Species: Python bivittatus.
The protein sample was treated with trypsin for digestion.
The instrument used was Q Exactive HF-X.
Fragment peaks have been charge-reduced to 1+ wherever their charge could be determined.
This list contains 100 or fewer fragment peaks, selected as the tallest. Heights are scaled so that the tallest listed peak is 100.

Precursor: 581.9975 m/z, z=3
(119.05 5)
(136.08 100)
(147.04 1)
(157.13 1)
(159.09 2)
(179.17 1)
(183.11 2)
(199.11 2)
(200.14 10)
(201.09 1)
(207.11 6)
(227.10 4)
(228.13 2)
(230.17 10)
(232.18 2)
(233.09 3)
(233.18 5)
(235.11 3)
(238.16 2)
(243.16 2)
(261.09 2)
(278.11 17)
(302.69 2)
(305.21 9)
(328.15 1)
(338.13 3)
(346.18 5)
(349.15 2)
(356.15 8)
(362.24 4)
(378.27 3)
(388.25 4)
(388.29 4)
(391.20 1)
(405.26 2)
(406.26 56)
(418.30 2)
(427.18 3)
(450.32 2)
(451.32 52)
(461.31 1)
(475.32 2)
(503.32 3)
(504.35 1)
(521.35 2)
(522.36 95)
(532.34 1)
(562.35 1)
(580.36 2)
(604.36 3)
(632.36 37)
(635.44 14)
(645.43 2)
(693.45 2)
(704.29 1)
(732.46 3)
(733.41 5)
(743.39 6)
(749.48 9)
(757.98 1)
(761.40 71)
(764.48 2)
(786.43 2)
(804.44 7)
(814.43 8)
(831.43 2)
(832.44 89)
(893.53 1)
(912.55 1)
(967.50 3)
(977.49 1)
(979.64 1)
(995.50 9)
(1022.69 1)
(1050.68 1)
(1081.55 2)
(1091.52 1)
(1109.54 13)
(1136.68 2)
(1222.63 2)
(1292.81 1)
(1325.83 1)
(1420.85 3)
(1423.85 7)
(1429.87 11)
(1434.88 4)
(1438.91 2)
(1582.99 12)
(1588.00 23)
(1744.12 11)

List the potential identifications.
[TMTpro]-TPEEAYNIAK[TMTpro] - 99%

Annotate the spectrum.
136.08 immonium Y
199.11 internal-PE-28
200.14 internal-NI-28
201.09 internal-EA
207.11 internal-AY-28
227.10 internal-PE
228.13 internal-NI
235.11 internal-AY
278.11 internal-YN
305.21 tag ion
338.13 internal-PEE-18
349.15 internal-AYN
356.15 internal-PEE
378.27 a1
391.20 internal-YNI
406.26 b1
427.18 internal-PEEA
451.32 y1
475.32 a2
503.32 b2
504.35 y2-18
522.36 y2
604.36 a3
632.36 b3
635.44 y3
704.29 internal-PEEAYN
732.46 y4-17
733.41 a4
743.39 b4-18
749.48 y4
761.40 b4
804.44 a5
814.43 b5-18
832.44 b5
912.55 y5
967.50 a6
977.49 b6-18
995.50 b6
1081.55 a7
1109.54 b7
1222.63 b8

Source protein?
Succinate--CoA ligase [ADP-forming] subunit beta, mitochondrial (SUCLA2, A0A9F2QYR6), residues 83 to 92.